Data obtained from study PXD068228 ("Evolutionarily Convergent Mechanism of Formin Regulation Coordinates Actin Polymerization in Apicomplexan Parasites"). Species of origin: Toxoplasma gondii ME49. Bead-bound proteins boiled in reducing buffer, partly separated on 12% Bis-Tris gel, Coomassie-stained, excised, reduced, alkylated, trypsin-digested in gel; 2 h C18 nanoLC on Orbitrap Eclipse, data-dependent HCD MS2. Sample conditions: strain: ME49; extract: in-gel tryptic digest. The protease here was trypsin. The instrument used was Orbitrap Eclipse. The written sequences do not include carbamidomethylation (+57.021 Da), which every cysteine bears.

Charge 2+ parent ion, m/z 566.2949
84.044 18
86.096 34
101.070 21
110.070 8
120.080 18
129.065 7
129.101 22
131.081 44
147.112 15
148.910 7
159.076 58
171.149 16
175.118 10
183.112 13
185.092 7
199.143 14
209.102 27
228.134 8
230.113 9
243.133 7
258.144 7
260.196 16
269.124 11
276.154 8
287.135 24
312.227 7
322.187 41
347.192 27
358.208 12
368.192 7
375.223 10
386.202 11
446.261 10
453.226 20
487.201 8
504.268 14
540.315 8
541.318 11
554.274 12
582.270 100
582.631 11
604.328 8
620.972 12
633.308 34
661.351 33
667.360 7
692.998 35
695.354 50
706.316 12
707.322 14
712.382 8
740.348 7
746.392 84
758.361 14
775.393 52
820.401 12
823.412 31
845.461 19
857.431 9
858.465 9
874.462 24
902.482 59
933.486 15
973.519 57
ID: SAAGVIEEDLK
Reliability: 90%
Other candidates: nothing close
Modified residues: none
Chemical formula: C48H82N12O19
Theoretical neutral mass: 1130.5819 Da
Precursor error: -5.9 ppm
Matched intensity: 43%
Bond coverage: 9 of 10
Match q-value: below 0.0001
Protein: Transmembrane protein (TGME49_269690, S8F4H5)
Protein's organism: Toxoplasma gondii
Precursor neutral mass: 1130.575 Da
Order not shown by the fragments: S1-A2
Fragment ions: 84.04 is E-H2O immonium, 86.10 is L/I immonium, 129.10 is y1-H2O+, 131.08 is a2+, 147.11 is y1+, 159.08 is b2+, 228.13 is AGV internal, 230.11 is b3+, 260.20 is y2+, 269.12 is b4-H2O+, 287.14 is b4+, 358.21 is a5+, 368.19 is b5-H2O+, 375.22 is y3+, 386.20 is b5+, 487.20 is IEED internal, 504.27 is y4+, 633.31 is y5+, 746.39 is y6+, 845.46 is y7+, 902.48 is y8+, 973.52 is y9+